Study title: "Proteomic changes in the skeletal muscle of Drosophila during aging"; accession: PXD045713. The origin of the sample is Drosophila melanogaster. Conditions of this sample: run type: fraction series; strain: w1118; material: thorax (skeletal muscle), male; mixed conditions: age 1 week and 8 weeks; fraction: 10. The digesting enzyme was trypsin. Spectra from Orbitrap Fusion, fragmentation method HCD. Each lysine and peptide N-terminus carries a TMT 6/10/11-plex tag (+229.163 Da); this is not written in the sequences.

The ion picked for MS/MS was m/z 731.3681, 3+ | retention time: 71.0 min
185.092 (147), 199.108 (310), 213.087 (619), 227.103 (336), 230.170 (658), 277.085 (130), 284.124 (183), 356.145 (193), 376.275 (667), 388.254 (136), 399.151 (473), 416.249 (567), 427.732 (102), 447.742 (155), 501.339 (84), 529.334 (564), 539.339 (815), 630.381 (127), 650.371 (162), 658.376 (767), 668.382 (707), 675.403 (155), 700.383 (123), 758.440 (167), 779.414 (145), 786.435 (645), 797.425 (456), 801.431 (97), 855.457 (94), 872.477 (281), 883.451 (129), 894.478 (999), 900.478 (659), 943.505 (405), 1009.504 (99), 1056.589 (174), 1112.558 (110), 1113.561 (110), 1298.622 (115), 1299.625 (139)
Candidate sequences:
1. WLEQNPDADPEEYK	very strong
Elemental formula: C93[13C]8H148N20[15N]2O32; Precursor error: -0.7 ppm; Species: Drosophila melanogaster; Residues whose order the peaks leave open: P6-D7
Peak assignments: 185.092 internal PD-CO, 199.108 internal PE-CO, 213.087 internal PD, 227.103 internal PE, 230.170 whole tag, 284.124 internal PDA, 356.145 internal PEE, 376.275 y1+, 388.254 a1+, 399.151 internal PDAD, 416.249 b1+, 447.742 y5++, 501.339 a2+, 529.334 b2+, 539.339 y2+, 630.381 a3+, 650.371 y3-H2O+, 658.376 b3+, 668.382 y3+, 758.440 a4+, 779.414 y4-H2O+, 786.435 b4+, 797.425 y4+, 872.477 a5+, 883.451 b5-NH3+, 894.478 y5+, 900.478 b5+, 1009.504 y6+, 1112.558 b7+, 1113.561 b7+ iso1, 1298.622 b9+, 1299.625 b9+ iso1